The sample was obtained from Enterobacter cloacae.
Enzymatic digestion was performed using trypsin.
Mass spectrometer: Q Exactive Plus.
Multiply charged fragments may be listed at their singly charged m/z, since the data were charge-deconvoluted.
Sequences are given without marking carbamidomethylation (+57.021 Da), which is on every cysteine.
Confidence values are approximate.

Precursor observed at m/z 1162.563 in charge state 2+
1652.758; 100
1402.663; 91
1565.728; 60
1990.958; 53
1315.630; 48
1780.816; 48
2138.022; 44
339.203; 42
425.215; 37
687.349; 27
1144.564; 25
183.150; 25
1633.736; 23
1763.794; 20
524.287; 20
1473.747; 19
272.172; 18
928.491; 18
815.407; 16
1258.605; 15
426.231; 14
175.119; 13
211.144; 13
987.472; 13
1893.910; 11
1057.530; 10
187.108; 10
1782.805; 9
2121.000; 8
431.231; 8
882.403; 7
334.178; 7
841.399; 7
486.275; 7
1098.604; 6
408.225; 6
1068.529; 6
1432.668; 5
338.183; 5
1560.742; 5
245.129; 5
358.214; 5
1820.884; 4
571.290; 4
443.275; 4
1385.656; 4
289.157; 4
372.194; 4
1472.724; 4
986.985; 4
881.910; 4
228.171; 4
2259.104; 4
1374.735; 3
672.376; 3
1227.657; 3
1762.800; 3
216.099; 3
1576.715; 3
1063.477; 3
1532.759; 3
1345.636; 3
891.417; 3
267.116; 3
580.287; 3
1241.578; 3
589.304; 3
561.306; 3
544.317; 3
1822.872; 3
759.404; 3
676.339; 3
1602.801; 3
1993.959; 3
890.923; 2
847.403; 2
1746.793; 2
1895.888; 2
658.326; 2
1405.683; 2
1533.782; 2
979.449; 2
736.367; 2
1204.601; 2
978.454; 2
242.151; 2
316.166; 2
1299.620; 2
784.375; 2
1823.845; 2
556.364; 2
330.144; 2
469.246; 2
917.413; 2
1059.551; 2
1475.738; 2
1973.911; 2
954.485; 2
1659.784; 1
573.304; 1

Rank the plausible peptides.
SVFPIQSYSGNSELQYVSYR - 99%

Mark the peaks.
  175.119 y1
  338.183 y2
  425.215 y3
  524.287 y4
  687.349 y5
  815.407 y6
  928.491 y7
  1057.530 y8
  1144.564 y9
  1258.605 y10
  1315.630 y11
  658.326 y11²⁺
  1402.663 y12
  1565.728 y13
  1652.758 y14
  1780.816 y15
  1893.910 y16
  1990.958 y17
  2138.022 y18
  187.108 b2
  334.178 b3
  431.231 b4
  544.317 b5
  672.376 b6
  759.404 b7
  1241.578 y10-NH3
  1762.800 y15-H2O
  1763.794 y15-NH3
  881.910 y15-H2O²⁺
  882.403 y15-NH3²⁺
  986.985 y17-H2O²⁺
  987.472 y17-NH3²⁺
  2121.000 y18-NH3
  316.166 b3-H2O
  183.150 int. PI-CO
  211.144 int. PI
  216.099 int. QS
  242.151 int. IQ
  245.129 int. FP
  339.203 int. PIQ
  358.214 int. FPI
  486.275 int. FPIQ
  589.304 int. PIQSY

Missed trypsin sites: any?
No site was missed.